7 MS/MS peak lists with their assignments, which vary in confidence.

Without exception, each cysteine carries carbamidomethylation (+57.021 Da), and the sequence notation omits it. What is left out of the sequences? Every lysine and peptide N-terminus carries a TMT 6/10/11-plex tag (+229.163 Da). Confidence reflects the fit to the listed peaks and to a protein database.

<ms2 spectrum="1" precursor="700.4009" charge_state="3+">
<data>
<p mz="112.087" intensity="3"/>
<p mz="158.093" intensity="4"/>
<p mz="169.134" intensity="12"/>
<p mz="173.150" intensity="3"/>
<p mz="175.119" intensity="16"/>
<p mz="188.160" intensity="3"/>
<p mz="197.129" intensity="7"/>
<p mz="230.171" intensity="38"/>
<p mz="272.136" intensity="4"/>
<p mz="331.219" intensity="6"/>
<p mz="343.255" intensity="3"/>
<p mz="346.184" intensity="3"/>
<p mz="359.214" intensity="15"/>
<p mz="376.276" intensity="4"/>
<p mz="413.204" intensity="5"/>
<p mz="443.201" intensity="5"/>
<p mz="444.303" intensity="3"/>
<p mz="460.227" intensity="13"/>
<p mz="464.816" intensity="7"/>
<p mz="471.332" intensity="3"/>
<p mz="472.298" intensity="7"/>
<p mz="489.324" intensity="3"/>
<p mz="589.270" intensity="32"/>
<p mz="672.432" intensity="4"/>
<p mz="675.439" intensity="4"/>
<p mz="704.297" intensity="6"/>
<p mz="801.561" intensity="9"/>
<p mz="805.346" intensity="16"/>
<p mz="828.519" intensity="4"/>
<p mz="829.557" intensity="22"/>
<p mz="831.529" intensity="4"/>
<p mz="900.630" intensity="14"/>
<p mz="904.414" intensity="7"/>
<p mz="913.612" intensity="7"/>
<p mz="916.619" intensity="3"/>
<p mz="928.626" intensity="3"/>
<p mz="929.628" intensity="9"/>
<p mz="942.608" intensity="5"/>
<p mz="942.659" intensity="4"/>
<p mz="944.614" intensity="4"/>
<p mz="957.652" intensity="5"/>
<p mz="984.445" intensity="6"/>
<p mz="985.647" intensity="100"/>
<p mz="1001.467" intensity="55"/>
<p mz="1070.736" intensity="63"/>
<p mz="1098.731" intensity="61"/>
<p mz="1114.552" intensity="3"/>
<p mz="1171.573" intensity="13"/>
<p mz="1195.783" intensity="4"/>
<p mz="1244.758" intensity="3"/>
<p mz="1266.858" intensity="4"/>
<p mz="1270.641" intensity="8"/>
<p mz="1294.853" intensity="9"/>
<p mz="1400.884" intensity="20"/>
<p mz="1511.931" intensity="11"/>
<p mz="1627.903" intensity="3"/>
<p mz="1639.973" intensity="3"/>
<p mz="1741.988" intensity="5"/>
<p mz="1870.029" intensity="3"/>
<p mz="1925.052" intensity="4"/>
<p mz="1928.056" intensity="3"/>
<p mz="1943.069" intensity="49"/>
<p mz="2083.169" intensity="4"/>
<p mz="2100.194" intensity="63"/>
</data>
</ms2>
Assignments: y1 at 175.119, y3 at 346.184, y4 at 460.227, y5 at 589.270, y6 at 704.297, y7 at 805.346, y8 at 904.414, y9 at 1001.467, y10 at 1114.552, y11 at 1171.573, y12 at 1270.641, y13 at 1627.903, b1 at 359.214, b2 at 472.298, b3 at 829.557, b4 at 928.626, b4++ at 464.816, b5 at 985.647, b6 at 1098.731, b7 at 1195.783, b8 at 1294.853, b11 at 1639.973, y1-NH3 at 158.093, y2-NH3 at 272.136, y4-NH3 at 443.201, y9-NH3 at 984.445, a1 at 331.219, a2 at 444.303, a3 at 801.561, a4 at 900.630, a5 at 957.652, a6 at 1070.736, a8 at 1266.858, PV-CO internal at 169.134, PV internal at 197.129, PVTD internal at 413.204, immonium R-NH3 at 112.087, whole tag at 230.171
Peptide: ELKVGIPVTDENGNR - 99%
Chemical formula: C85[13C]8H157N23[15N]2O29; Matched intensity: 72%; Order not shown by the fragments: G13-N14

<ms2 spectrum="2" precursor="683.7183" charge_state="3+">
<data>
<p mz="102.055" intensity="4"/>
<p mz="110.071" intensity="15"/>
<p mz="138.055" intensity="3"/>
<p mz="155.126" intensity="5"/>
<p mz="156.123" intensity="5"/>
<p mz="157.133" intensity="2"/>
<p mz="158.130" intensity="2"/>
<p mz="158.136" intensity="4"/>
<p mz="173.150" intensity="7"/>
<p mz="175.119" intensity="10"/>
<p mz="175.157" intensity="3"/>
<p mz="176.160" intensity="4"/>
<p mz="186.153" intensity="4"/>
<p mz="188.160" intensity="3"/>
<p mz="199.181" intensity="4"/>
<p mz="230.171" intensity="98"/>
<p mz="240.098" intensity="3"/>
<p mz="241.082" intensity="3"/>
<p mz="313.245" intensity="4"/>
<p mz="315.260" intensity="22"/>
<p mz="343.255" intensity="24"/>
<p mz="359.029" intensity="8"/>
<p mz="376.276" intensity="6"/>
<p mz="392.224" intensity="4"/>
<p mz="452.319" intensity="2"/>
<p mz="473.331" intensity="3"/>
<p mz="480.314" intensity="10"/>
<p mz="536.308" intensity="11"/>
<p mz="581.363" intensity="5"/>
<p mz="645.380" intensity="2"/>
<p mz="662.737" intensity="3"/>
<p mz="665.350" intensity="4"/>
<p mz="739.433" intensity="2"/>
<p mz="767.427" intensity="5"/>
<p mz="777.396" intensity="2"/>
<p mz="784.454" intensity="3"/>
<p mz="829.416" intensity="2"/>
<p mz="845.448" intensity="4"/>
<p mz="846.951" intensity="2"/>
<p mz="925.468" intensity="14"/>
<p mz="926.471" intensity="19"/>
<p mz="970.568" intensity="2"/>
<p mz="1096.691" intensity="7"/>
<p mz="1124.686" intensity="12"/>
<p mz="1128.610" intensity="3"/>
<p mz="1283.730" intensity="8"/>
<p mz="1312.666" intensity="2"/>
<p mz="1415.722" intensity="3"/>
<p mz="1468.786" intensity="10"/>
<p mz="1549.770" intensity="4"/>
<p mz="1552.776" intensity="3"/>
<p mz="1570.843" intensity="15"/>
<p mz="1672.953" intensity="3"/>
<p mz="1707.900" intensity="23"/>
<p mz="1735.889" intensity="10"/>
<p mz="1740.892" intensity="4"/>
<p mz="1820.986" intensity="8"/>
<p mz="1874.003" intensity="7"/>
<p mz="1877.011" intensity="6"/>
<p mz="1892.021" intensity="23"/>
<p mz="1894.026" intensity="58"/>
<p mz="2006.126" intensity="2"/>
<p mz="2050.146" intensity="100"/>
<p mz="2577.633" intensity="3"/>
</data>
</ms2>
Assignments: y1 at 376.276, y2 at 536.308, y3 at 665.350, y5 at 925.468, y8 at 1468.786, b1 at 343.255, b2 at 480.314, b3 at 581.363, b5 at 767.427, b6 at 1124.686, a1 at 315.260, a2 at 452.319, a5 at 739.433, a6 at 1096.691, TGEK internal at 645.380, immonium E at 102.055, immonium H at 110.071, whole tag at 230.171
Peptide: IHTGEKPYECK - 80% or LHTGEKPYECK - 15%
The I/L forms fit the peaks equally well.

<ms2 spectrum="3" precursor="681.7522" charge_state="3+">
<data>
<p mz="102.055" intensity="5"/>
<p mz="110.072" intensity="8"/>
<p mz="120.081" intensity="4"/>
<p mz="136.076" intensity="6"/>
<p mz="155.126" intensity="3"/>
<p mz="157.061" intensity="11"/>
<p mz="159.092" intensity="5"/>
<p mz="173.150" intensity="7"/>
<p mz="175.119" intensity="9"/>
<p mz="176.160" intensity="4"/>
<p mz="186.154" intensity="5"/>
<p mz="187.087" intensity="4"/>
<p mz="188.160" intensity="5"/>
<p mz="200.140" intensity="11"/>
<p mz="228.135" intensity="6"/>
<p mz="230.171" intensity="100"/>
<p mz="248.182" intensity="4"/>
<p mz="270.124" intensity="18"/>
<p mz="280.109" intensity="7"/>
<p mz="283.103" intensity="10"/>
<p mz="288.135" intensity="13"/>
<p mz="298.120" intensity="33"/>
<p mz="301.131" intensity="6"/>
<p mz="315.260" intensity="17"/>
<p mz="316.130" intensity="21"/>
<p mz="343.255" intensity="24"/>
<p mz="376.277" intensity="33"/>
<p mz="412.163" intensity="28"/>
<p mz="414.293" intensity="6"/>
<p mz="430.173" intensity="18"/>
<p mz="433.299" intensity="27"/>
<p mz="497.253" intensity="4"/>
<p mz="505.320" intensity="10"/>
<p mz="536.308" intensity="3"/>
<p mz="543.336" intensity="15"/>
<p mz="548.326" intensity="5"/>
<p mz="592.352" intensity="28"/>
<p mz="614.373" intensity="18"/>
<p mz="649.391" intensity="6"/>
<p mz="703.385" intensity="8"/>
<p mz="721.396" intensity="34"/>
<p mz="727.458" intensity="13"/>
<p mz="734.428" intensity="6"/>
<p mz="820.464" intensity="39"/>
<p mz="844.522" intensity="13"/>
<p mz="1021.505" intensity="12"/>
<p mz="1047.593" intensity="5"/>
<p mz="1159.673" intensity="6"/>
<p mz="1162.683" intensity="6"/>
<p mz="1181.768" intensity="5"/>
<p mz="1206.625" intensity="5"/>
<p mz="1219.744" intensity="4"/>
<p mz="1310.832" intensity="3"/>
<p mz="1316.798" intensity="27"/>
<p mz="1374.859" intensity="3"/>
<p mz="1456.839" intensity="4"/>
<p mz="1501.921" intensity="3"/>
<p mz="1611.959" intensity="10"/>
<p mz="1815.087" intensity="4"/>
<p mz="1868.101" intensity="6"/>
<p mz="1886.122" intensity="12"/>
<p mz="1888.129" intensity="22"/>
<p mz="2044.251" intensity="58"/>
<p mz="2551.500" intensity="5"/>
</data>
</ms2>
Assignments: y1 at 376.277, y2 at 433.299, y3 at 548.326, y5 at 734.428, y7 at 1219.744, y8 at 1316.798, b1 at 343.255, b2 at 414.293, b3 at 543.336, b4 at 614.373, b5 at 727.458, b7 at 1181.768, y11-H2O at 1611.959, a1 at 315.260, immonium E at 102.055, whole tag at 230.171
Peptide: LAEALPKQSVDGK - 99%
Chemical formula: C83[13C]12H162N19[15N]3O26; Matched intensity: 37%; Order not shown by the fragments: S9-V10

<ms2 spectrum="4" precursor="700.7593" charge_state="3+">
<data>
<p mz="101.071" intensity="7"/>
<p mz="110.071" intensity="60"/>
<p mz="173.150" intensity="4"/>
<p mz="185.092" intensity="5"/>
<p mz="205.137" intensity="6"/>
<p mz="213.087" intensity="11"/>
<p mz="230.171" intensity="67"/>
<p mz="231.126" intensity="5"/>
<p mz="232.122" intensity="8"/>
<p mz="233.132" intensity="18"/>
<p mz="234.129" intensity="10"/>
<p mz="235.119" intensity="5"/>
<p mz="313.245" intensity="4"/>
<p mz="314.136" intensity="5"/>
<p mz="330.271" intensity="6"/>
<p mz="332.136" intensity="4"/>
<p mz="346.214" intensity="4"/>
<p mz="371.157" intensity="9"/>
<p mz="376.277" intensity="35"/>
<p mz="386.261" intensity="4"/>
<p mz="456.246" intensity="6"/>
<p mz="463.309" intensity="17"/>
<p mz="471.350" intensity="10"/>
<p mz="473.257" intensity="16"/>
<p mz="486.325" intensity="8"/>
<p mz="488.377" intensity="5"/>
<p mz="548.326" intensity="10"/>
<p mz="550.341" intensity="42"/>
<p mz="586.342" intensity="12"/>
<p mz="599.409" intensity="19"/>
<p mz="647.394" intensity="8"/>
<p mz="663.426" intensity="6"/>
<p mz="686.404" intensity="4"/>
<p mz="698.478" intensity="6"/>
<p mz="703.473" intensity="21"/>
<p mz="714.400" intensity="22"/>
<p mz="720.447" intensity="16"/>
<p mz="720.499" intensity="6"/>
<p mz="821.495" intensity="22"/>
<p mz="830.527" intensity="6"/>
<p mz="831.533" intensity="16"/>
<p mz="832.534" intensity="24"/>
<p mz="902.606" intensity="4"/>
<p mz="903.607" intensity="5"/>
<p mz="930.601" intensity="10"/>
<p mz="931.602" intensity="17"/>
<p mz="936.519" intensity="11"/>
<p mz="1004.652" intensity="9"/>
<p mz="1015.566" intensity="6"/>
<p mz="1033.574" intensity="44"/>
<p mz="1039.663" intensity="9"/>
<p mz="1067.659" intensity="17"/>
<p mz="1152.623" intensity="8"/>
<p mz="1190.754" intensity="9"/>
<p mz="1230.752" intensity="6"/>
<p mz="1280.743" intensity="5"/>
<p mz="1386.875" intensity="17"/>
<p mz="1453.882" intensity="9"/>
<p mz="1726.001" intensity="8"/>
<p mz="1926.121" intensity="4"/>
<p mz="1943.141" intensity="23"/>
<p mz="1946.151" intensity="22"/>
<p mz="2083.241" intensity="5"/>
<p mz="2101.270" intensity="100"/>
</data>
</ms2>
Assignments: y1 at 376.277, y3 at 548.326, y4 at 647.394, y5 at 1004.652, y7 at 1190.754, y9 at 1386.875, b3 at 473.257, b4 at 586.342, b5 at 714.400, b10 at 1453.882, a5 at 686.404, immonium Q at 101.071, whole tag at 230.171
Peptide: GGEIQPVSVKVGDK - 99%
Chemical formula: C85[13C]12H165N20[15N]3O27; Matched intensity: 24%; Order not shown by the fragments: G1-E3, P6-V7, S8-V9, G12-D13

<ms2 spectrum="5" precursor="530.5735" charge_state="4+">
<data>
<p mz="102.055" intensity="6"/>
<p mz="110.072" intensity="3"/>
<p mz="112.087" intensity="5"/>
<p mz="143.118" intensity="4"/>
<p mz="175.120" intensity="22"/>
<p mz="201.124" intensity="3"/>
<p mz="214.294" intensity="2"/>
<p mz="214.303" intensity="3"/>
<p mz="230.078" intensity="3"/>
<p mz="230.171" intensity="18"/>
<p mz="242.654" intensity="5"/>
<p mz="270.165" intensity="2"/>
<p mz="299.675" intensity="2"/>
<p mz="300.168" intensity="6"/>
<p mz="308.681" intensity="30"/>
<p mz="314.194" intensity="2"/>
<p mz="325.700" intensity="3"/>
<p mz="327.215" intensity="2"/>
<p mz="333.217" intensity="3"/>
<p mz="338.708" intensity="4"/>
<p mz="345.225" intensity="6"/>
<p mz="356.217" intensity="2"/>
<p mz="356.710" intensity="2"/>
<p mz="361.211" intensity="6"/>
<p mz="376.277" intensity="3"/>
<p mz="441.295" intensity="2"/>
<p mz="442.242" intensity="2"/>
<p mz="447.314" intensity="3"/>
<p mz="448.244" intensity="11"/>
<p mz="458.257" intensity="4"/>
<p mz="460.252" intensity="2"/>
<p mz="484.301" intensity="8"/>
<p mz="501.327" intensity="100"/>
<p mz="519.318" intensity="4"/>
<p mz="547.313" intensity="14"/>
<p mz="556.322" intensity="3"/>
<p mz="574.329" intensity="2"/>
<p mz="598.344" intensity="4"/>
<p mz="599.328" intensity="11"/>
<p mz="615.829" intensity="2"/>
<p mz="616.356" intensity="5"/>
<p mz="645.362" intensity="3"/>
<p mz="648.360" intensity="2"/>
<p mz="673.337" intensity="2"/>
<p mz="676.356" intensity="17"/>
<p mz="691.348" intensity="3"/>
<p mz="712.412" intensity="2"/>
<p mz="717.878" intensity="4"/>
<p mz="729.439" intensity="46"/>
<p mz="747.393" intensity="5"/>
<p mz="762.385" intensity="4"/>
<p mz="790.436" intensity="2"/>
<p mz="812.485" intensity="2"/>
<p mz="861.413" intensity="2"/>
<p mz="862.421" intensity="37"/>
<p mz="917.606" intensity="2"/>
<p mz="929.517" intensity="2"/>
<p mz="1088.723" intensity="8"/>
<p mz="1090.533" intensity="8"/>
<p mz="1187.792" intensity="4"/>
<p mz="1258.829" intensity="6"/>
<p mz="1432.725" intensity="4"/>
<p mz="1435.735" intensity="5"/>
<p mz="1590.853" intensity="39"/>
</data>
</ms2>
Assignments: y1 at 376.277, y6 at 1088.723, y7 at 1187.792, y8 at 1258.829, b5 at 691.348, b6 at 762.385, b5-H2O at 673.337, whole tag at 230.171
Peptide: DTSASAVAVGLKQGK - 90%
Chemical formula: C84[13C]12H166N21[15N]3O28; Matched intensity: 9%; Order not shown by the fragments: D1-S5, G10-G14

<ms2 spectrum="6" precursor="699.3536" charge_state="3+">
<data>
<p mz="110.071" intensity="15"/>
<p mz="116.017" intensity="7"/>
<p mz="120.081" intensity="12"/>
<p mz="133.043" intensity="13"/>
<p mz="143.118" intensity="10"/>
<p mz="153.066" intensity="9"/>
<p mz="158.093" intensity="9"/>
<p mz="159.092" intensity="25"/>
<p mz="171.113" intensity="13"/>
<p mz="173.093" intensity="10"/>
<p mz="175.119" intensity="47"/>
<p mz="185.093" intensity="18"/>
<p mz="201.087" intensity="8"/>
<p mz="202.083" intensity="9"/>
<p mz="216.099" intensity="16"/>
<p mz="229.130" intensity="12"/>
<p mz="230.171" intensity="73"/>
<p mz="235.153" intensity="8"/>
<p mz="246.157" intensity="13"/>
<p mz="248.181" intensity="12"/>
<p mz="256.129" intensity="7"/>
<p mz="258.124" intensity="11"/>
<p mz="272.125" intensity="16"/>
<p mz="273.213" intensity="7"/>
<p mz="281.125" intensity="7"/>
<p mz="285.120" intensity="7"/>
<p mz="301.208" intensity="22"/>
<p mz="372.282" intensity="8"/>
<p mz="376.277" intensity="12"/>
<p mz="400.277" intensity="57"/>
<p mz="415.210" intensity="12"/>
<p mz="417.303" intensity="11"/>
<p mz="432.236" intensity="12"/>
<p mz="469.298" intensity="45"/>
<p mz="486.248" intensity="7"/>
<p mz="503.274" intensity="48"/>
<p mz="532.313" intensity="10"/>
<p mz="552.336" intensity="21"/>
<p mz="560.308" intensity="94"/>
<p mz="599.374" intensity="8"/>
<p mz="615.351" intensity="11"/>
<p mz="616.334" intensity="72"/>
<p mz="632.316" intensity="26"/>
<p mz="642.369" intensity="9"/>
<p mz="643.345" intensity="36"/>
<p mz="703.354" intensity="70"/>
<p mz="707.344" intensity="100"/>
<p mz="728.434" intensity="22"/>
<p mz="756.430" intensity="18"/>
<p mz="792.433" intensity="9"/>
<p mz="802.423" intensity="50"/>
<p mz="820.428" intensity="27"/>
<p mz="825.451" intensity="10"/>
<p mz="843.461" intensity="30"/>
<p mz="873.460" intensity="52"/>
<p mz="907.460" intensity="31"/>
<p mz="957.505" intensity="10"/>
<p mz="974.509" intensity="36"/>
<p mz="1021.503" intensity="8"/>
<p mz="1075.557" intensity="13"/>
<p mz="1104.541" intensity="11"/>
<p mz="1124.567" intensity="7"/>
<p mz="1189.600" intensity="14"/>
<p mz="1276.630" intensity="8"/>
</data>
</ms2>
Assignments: y1 at 175.119, y2 at 246.157, y3 at 432.236, y4 at 503.274, y5 at 632.316, y6 at 703.354, y7 at 802.423, y8 at 873.460, y9 at 974.509, y10 at 1075.557, y11 at 1189.600, y12 at 1276.630, b1 at 301.208, b2 at 400.277, b3 at 560.308, b4 at 707.344, b5 at 820.428, b6 at 907.460, b7 at 1021.503, y1-NH3 at 158.093, y2-NH3 at 229.130, y3-NH3 at 415.210, y4-NH3 at 486.248, b4-CH4SO at 643.345, b5-CH4SO at 756.430, b6-CH4SO at 843.461, b7-CH4SO at 957.505, b8-H2O at 1104.541, a1 at 273.213, a2 at 372.282, a3 at 532.313, a5 at 792.433, AV-CO internal at 143.118, AV internal at 171.113, TA internal at 173.093, AE internal at 201.087, SN internal at 202.083, NT internal at 216.099, AW internal at 258.124, AEA internal at 272.125, immonium C(cam) at 133.043, immonium W at 159.092, whole tag at 230.171
Peptide: AVCM(ox)LSNTTAVAEAWAR - 99%
Chemical formula: C86[13C]4H147N24[15N]O28S2; Matched intensity: 77%; Order not shown by the fragments: none

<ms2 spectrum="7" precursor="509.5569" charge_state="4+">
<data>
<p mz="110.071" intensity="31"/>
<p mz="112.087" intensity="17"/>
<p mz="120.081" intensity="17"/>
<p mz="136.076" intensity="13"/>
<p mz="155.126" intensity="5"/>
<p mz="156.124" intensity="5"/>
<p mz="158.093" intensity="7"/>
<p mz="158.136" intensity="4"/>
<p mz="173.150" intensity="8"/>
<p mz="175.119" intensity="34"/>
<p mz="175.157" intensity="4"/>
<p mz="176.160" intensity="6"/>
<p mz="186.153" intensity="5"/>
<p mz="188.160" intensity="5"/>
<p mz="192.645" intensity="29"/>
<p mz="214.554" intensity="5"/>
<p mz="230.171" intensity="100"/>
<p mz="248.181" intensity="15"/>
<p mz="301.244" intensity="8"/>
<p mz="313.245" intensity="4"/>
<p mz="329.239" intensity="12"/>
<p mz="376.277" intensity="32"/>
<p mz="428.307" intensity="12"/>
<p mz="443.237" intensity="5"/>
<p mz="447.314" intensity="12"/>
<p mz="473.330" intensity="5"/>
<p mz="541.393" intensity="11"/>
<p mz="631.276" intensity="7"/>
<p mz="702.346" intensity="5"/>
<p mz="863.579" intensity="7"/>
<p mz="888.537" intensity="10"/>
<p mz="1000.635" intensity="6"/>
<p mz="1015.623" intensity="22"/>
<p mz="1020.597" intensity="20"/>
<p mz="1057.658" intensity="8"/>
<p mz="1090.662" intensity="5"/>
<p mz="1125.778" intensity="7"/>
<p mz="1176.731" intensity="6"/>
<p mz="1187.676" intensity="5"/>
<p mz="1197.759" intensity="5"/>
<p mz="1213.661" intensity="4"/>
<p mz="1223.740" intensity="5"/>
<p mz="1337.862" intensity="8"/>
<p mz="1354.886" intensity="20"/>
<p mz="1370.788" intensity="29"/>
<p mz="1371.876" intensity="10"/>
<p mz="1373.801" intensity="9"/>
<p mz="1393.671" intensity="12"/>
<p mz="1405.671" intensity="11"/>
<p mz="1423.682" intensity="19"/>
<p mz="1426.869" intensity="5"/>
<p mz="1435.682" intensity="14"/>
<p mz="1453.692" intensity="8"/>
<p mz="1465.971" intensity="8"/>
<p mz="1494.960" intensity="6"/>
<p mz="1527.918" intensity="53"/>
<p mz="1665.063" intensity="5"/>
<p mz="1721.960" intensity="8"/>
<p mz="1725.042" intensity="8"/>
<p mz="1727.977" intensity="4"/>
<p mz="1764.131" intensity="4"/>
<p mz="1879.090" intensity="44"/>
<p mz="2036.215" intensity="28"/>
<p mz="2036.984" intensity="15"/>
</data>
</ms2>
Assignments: y1 at 175.119, y6 at 1020.597, b5 at 1015.623, y1-NH3 at 158.093, immonium H at 110.071, immonium R-NH3 at 112.087, immonium F at 120.081, whole tag at 230.171
Peptide: ALKEDFGFKHR - 60% or another sequence or form - 40%

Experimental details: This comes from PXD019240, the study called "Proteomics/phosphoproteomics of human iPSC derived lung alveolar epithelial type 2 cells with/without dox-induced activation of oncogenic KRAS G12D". The sample originates from Homo sapiens. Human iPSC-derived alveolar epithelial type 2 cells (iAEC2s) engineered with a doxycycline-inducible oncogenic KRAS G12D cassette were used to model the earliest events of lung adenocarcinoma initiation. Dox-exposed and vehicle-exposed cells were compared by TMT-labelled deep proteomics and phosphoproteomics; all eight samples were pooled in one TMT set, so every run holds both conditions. Cleavage enzyme: trypsin. The mass spectrometer was Q Exactive HF-X. Note that fragments of known charge are reported as if singly charged.